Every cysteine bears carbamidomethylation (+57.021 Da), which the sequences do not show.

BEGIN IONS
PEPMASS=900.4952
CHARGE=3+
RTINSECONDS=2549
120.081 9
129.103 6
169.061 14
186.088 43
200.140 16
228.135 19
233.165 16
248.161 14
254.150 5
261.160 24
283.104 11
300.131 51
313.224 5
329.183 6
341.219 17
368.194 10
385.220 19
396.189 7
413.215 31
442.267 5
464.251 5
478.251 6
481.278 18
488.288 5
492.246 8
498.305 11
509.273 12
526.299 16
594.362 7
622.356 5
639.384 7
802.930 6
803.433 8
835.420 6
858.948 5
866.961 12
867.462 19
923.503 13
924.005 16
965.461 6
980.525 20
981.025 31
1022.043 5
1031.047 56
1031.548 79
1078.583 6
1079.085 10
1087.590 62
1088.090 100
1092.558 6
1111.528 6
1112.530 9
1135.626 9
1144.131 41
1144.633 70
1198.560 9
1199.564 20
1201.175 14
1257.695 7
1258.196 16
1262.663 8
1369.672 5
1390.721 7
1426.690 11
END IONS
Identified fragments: 1088.090 is y19++ isotope, 1031.548 is y18++ isotope, 1144.633 is y20++ isotope, 1087.590 is y19++, 1031.047 is y18++, 300.131 is b3, 186.088 is b2, 1144.131 is y20++, 981.025 is y17++ isotope, 413.215 is b4, 980.525 is y17++, 867.462 is y15++ isotope, 385.220 is a4, 228.135 is int NL, 341.219 is int NLL, 526.299 is b5, 1258.196 is y22++ isotope, 924.005 is y16++ isotope, 200.140 is int NL-CO, 248.161 is y2, 169.061 is b2-NH3, 923.503 is y16++, 866.961 is y15++, 509.273 is b5-NH3, 283.104 is b3-NH3, 498.305 is a5, 1079.085 is y19-NH3++, 1135.626 is y20-NH3++, 803.433 is y14++ isotope, 1262.663 is y11, 396.189 is b4-NH3, 1257.695 is y22++, 1390.721 is y12, 639.384 is b6, 1078.583 is b10-NH3, 129.103 is y1-H2O, 1092.558 is y9, 329.183 is int LTN, 478.251 is y4, 802.930 is y14++, 1022.043 is y18-H2O++, 622.356 is b6-NH3, 442.267 is int LLTN
Top hit: GQNLLLTNLQTIQGILERSETETK
Match probability: 0.99
PTMs: none | Monoisotopic mass: 2698.4501 Da | Precursor error: +5.1 ppm | Share of listed intensity explained: 82% | From protein: Nucleoprotein TPR (TPR, P12270) | Protein positions: 811-834 | Taxon: Homo sapiens | Residues the ladder does not order: G1-Q2, T11-I12, G14-I15, L16-E20, T21-E22, T23-K24

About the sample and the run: The sample was prepared from Homo sapiens. Recorded for this sample: clinical group: histologically normal; time: fetal; material: ovary; extract: basic reversed-phase peptide fractionation; method: basic reversed-phase fractionation, LTQ Orbitrap Velos; fraction: 02. Proteins were subjected to digestion with trypsin. The fragmentation method was HCD.